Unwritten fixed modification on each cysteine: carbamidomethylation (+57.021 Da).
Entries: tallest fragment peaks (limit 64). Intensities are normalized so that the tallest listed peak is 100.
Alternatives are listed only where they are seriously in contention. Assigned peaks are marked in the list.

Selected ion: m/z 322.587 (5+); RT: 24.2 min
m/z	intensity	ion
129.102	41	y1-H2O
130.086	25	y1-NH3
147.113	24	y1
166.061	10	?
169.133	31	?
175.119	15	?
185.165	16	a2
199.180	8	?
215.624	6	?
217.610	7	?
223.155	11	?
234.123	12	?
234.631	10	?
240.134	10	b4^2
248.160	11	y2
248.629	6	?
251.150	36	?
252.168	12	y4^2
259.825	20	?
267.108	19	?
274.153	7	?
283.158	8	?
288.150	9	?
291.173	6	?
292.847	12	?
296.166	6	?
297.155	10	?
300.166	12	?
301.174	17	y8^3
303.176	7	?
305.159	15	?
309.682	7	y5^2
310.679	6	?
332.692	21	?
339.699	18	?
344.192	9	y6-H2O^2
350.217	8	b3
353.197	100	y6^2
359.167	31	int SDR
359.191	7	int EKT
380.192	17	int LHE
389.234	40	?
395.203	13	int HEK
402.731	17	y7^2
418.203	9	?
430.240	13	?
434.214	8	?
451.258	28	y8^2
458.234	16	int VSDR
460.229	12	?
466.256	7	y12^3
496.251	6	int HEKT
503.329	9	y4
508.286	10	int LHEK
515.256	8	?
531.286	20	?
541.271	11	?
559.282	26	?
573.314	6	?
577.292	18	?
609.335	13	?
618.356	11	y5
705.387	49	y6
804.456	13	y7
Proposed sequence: VLHEKTPVSDRVTK
Probability: 99%
PTMs: none
Elemental formula: C70H121N21O22
Intensity explained: 50%
From protein: Albumin (ALB, P02768)
Protein positions: 486-499
Stretches of unproven order: V1-L2, K5-T6, R11-V12

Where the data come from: Source organism: Homo sapiens. Sample conditions: clinical group: histologically normal; time: fetal; material: liver; extract: basic reversed-phase peptide fractionation; method: basic reversed-phase fractionation, LTQ Orbitrap Elite; fraction: 22. The experiment used HCD for fragmentation.